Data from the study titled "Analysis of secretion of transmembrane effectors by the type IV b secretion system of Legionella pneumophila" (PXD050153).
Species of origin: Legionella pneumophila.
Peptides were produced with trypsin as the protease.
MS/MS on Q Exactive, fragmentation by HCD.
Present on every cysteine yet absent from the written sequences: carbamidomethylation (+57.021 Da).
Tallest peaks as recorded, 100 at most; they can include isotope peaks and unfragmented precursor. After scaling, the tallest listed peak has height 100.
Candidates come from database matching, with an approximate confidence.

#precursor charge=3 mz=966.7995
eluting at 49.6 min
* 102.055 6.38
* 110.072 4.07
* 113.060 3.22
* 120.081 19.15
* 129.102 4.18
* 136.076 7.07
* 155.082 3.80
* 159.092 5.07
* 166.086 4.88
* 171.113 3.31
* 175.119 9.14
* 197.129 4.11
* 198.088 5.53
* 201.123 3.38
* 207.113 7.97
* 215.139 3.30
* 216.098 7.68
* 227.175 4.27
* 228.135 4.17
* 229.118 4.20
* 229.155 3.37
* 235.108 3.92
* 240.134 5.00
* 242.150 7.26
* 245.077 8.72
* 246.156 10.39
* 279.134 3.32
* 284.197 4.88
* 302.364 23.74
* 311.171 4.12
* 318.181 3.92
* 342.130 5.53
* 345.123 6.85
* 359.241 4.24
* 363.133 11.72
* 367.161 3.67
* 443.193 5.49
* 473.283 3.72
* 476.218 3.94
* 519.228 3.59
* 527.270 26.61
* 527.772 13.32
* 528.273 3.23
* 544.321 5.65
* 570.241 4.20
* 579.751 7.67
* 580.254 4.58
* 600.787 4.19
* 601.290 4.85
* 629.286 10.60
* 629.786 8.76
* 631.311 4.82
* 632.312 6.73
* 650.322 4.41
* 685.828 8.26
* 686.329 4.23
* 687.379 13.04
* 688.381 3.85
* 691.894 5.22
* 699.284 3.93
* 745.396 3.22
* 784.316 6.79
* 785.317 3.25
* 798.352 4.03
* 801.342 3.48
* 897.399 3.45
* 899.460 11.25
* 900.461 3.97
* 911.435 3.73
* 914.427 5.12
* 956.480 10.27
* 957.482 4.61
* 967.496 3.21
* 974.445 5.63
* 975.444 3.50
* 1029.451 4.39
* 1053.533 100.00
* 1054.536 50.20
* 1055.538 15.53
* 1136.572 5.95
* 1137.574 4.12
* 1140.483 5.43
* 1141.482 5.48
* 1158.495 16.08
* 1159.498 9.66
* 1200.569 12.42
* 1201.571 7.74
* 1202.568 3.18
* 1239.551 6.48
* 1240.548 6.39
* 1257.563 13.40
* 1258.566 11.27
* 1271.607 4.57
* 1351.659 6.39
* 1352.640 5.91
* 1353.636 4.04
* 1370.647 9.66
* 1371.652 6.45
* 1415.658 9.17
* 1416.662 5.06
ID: QPFSPDELDEVIIGSAM[+15.9949]PGPDE[+14.0157]ANIAR
ID confidence: 0.90
Runners-up: none found
Elemental formula: C125H196N32O45S | Precursor mass error: +0.5 ppm | Backbone bonds with an ion: 18 of 26 | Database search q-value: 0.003 | Neutral mass: 2897.377 Da | Residues the ladder does not order: Q1-E7, G14-S15, P20-D21
Matched peaks:
1053.53 → y10
1054.54 → y10 iso1
527.27 → y10^2
120.08 → immonium F
1158.50 → b10
1055.54 → y10 iso2
1257.56 → b11
527.77 → y10^2 iso1
687.38 → y6
1200.57 → y11
363.13 → int. GSAM[+15.9949]
1258.57 → b11 iso1
899.46 → y8
246.16 → y2
956.48 → y9
1159.50 → b10 iso1
1370.65 → b12
1415.66 → y14
175.12 → y1
245.08 → int. DE
207.11 → int. FS-28
1201.57 → y11 iso1
216.10 → int. GSA
784.32 → b7-17
1239.55 → b11-18
1371.65 → b12 iso1
1240.55 → b11-18 iso1
1351.66 → y14-64
102.06 → immonium E
1136.57 → y11-64
1352.64 → b12-18
544.32 → y5
198.09 → int. GSA-18
342.13 → int. PDE
443.19 → b4-17
1141.48 → b10-18 iso1
1140.48 → b10-18
914.43 → b8
1416.66 → y14 iso1
284.20 → int. IIG
601.29 → y11^2 iso1
957.48 → y9 iso1
1271.61 → y12
1029.45 → b9
227.18 → int. II
359.24 → y3
229.12 → int. LD
570.24 → int. PDELD
600.79 → y11^2
228.14 → int. NI
1137.57 → y11-64 iso1
1353.64 → b12-18 iso1
900.46 → y8 iso1
699.28 → int. PDELDE
235.11 → int. FS
688.38 → y6 iso1
155.08 → int. PG
473.28 → y4
367.16 → int. PGPD
801.34 → b7
897.40 → b8-17
201.12 → int. LD-28
171.11 → int. IG
785.32 → b7-17 iso1
528.27 → y10^2 iso2
1202.57 → y11 iso2